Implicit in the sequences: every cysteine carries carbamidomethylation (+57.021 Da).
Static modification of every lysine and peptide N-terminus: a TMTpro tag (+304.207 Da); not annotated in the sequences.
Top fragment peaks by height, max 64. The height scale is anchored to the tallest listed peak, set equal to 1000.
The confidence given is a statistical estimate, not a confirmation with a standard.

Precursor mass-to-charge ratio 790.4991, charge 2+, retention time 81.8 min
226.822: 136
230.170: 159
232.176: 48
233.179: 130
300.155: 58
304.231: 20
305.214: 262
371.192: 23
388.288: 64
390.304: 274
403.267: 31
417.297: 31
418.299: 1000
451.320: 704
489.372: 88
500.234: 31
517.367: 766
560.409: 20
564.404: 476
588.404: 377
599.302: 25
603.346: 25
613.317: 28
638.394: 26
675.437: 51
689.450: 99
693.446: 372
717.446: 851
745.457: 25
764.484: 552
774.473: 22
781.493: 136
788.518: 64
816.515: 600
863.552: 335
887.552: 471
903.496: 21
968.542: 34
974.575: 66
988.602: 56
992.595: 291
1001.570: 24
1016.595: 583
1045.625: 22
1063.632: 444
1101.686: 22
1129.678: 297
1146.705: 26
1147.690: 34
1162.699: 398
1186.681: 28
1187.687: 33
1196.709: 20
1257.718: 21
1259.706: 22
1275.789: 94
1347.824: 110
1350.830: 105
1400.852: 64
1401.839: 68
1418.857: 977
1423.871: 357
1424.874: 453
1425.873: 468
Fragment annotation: 451.320 (y1 +K), 564.404 (y2 +L), 693.446 (y3 +E), 764.484 (y4 +A), 863.552 (y5 +V), 992.595 (y6 +E), 1063.632 (y7 +A), 1162.699 (y8 +V), 418.299 (b1 +L), 517.367 (b2 +V), 588.404 (b3 +A), 717.446 (b4 +E), 816.515 (b5 +V), 887.552 (b6 +A), 1016.595 (b7 +E), 1129.678 (b8 +L), 675.437 (y3-18), 1045.625 (y7-18), 390.304 (a1), 489.372 (a2), 560.409 (a3), 689.450 (a4), 788.518 (a5), 988.602 (a7), 1101.686 (a8), 781.493 (p-18^2+), 300.155 (int VAE), 371.192 (int AEVA), 305.214 (cleaved tag)
Best match: LVAEVAELK 0.99
Modifications: only the fixed ones
Calculated mass: 1578.9842 Da
Precursor mass error: -0.3 ppm
Intensity explained: 72%
Backbone bonds with an ion: 8 of 8
Organism: Bdellovibrio bacteriovorus
Precursor neutral mass: 1578.984 Da
Order taken from the database: none

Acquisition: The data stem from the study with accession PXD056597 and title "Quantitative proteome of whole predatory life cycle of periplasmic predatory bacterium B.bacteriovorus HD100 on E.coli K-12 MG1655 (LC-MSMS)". This sample is of Bdellovibrio bacteriovorus HD100 origin. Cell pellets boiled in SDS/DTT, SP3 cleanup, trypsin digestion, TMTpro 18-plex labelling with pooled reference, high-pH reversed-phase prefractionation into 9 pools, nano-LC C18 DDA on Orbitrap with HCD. Cleavage enzyme: trypsin. What were the spectra measured on? Orbitrap Fusion Lumos.